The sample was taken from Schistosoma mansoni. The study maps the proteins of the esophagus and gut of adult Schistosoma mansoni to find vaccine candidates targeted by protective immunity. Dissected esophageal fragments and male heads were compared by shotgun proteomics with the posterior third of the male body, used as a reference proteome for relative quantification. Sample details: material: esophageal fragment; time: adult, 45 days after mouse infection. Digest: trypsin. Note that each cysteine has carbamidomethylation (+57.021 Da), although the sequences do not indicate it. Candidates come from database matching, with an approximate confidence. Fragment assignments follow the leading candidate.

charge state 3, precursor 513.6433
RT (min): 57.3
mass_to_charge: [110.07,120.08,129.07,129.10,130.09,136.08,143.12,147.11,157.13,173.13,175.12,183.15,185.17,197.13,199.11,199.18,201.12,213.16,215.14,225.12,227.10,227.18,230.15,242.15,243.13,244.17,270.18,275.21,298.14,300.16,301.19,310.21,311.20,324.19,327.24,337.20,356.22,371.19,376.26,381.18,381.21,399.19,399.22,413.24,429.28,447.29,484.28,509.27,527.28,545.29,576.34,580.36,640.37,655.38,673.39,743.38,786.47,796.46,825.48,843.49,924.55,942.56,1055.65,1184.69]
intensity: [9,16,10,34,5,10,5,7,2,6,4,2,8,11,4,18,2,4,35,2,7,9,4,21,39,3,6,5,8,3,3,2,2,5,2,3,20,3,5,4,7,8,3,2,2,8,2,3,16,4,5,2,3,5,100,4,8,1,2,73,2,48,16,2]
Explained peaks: {"y1": 147.11, "y2": 275.21, "y3": 376.26, "y4": 447.29, "y5": 576.34, "y6": 673.39, "y6++": 337.20, "y7": 786.47, "y8": 843.49, "y9": 942.56, "y10": 1055.65, "y11": 1184.69, "b2": 129.07, "b3": 242.15, "b5": 484.28, "y1-H2O": 129.10, "y1-NH3": 130.09, "y4-H2O": 429.28, "y6-H2O": 655.38, "y8-H2O": 825.48, "y9-H2O": 924.55, "int(IV-CO)": 185.17, "int(PE-CO)": 199.11, "int(LL-CO)": 199.18, "int(IV)": 213.16, "int(LE-CO)": 215.14, "int(LE-H2O)": 225.12, "int(PE)": 227.10, "int(LL)": 227.18, "int(TK)": 230.15, "int(LE)": 243.13, "int(IVG)": 270.18, "int(PEA)": 298.14, "int(ATK)": 301.19, "int(LLE)": 356.22, "int(PEAT)": 399.19, "int(EIVG)": 399.22, "int(PEATK)": 527.28}
Putative peptide: GALLEIVGLPEATKK, probability 99%
Modified residues: none
Precursor error: +0.1 ppm
Bonds covered: 13 of 14